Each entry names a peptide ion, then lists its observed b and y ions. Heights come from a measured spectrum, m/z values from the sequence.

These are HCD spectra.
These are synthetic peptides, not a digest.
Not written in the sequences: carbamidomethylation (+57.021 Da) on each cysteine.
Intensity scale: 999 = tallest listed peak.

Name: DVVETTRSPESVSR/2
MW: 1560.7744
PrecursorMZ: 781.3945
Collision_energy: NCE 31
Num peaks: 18
175.119 190 y1
215.103 200 b2
262.151 50 y2
314.171 100 b3
443.214 40 b4
448.251 250 y4
509.767 40 y9 2+
560.291 250 y10 2+
624.813 20 y11 2+
674.347 210 y6
723.881 999 y13 2+
761.379 220 y7
801.410 110 b7
888.442 70 b8
1114.537 190 b10
1201.570 40 b11
1300.638 60 b12
1387.670 80 b13

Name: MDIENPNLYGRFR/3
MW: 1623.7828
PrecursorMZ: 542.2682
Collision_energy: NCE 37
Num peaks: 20
175.119 190 y1
247.075 529 b2
322.187 70 y2
349.690 30 y5 2+
360.159 50 b3
406.232 50 y6 2+
463.254 50 y7 2+
489.201 10 b4
511.780 999 y8 2+
535.310 60 y4
568.802 909 y9 2+
633.323 809 y10 2+
689.865 949 y11 2+
698.373 110 y5
747.378 829 y12 2+
811.457 60 y6
925.500 60 y7
1022.553 130 y8
1136.596 30 y9
1265.639 20 y10

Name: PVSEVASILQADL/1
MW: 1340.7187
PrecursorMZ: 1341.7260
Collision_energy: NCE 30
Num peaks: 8
197.128 210 b2
284.160 200 b3
413.203 999 b4
512.271 959 b5
583.309 919 b6
670.341 689 b7
783.425 200 b8
896.509 210 b9